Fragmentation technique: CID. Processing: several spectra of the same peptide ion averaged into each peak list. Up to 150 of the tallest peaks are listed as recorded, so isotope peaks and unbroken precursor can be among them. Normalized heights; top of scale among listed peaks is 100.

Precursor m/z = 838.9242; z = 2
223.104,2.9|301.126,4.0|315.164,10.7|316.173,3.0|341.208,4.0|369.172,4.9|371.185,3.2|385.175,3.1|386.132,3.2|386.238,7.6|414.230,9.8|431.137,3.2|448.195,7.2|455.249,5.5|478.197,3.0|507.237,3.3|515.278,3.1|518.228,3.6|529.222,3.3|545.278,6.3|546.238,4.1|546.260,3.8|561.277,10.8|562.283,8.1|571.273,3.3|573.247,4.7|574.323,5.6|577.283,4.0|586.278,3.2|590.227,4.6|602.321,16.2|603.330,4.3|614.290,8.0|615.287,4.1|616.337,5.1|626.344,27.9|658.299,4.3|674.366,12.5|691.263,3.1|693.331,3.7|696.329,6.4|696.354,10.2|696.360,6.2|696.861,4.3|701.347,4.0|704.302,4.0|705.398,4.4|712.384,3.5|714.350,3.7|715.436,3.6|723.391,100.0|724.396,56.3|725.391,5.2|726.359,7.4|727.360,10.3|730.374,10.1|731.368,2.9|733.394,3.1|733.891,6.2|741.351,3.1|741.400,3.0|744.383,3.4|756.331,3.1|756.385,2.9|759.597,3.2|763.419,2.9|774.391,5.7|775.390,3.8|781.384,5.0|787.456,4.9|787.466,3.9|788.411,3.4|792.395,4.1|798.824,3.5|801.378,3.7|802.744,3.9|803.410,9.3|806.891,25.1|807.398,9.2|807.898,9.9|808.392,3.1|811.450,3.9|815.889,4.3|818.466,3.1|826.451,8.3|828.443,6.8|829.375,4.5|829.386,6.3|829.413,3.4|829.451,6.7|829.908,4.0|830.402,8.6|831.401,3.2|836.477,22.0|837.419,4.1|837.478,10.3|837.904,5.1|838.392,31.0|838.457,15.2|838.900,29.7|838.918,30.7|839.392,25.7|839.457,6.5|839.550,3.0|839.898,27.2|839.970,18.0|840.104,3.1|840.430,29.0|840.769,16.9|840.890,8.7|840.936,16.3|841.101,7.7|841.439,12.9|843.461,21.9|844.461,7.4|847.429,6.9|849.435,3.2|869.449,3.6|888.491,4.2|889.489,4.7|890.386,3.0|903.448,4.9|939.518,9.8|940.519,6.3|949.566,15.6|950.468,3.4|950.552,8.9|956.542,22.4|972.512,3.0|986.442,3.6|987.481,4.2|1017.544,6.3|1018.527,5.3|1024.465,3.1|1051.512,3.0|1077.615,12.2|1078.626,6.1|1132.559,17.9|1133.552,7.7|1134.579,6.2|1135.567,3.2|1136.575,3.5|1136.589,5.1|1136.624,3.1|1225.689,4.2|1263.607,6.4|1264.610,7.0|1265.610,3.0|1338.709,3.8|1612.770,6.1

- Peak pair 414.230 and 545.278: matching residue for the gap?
  Spacing 131.048 -> methionine (M), residue mass 131.040.

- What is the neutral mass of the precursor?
  1675.834 Da; that is (m/z − 1.00728) times 2.

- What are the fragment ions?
  448.195: y(4)+
561.277: y(5)+ +I
674.366: y(6)+ +L
787.456: y(7)+ +L
888.491: y(8)+ +T
1017.544: y(9)+ +E
1132.559: y(10)+ +D
1263.607: y(11)+ +M
315.164: b(3)+ +SLN
414.230: b(4)+ +V
545.278: b(5)+ +M
890.386: b(8)+ +DET
730.374: y(13)-NH3++
986.442: b(9)-NH3+
386.238: a(4)+
829.908: p-H2O++
830.402: p-NH3++
838.918: p++
562.283: y(5)+ iso1
889.489: y(8)+ iso1
1133.552: y(10)+ iso1
1264.610: y(11)+ iso1
1265.610: y(11)+ iso2

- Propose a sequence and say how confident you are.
  SLNVMDETLLIDDAK (very high)

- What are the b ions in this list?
  b3, b4, b5 and b8.